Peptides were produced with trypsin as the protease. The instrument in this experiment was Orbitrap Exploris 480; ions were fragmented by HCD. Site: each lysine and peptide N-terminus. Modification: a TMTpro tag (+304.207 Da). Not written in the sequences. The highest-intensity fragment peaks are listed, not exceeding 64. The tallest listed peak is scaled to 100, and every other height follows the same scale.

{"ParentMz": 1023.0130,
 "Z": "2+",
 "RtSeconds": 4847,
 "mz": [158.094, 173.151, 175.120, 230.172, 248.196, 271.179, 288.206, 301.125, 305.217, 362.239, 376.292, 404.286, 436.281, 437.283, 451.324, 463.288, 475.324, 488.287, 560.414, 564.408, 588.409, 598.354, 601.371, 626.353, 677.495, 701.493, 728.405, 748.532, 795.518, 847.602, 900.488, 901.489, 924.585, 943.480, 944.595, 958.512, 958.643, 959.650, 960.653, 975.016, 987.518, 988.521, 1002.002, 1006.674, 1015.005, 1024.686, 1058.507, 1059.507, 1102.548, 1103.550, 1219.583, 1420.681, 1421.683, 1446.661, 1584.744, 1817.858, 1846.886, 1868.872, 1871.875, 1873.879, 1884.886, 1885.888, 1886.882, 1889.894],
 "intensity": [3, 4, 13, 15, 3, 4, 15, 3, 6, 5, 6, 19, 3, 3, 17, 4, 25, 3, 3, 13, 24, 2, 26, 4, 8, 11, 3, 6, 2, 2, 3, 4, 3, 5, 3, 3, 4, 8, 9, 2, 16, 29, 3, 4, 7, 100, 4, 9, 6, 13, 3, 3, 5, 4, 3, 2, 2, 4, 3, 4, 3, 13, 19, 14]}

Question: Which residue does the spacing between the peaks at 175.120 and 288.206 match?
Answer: Measured gap 113.086 versus residue mass 113.084: a match to leucine or isoleucine (L/I).

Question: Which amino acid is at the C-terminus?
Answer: That is arginine (R).

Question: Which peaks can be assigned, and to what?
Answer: 175.12 = y1 | 288.21 = y2 | 488.29 = y4 | 601.37 = y5 | 900.49 = y8 | 987.52 = y9 | 1102.55 = y10 | 362.24 = b1 | 463.29 = b2 | 626.35 = b3 | 943.48 = b6 | 1058.51 = b7 | 158.09 = y1-NH3 | 271.18 = y2-NH3 | 598.35 = a3 | 305.22 = cleaved tag

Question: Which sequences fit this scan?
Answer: GTYTTDDSPSDIAEIR, 99%